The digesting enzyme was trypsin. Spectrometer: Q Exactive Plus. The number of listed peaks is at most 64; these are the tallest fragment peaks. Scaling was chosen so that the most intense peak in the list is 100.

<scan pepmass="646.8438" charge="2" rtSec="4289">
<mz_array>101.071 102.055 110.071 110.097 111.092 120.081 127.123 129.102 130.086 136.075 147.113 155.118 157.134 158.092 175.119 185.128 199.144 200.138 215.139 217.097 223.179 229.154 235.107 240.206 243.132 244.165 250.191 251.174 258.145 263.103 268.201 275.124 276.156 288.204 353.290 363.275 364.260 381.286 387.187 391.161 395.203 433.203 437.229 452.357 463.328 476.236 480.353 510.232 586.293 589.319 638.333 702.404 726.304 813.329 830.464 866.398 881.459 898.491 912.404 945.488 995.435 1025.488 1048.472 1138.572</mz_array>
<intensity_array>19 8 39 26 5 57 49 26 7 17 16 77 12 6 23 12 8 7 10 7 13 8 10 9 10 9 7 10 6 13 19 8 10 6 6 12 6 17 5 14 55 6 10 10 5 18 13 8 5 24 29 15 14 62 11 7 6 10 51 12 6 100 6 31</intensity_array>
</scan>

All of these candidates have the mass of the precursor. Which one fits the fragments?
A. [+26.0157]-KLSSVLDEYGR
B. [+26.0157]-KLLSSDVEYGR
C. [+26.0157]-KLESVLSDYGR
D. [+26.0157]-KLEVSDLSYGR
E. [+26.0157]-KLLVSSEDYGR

Answer: E
Number of matched b and y ions: 7 for A, 9 for B, 8 for C, 7 for D and 13 for E.

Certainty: 90%
Matched peaks: 175.119 (y1+), 395.203 (y3+), 510.232 (y4+), 726.304 (y6+), 813.329 (y7+), 912.404 (y8+), 1025.488 (y9+), 1138.572 (y10+), 155.118 (b1+), 268.201 (b2+), 381.286 (b3+), 480.353 (b4+), 898.491 (b8+), 158.092 (y1-NH3+), 250.191 (b2-H2O+), 251.174 (b2-NH3+), 363.275 (b3-H2O+), 364.260 (b3-NH3+), 463.328 (b4-NH3+), 881.459 (b8-NH3+), 127.123 (a1+), 240.206 (a2+), 353.290 (a3+), 452.357 (a4+), 638.333 (p-NH3++), 102.055 (Imm-E), 136.075 (Imm-Y)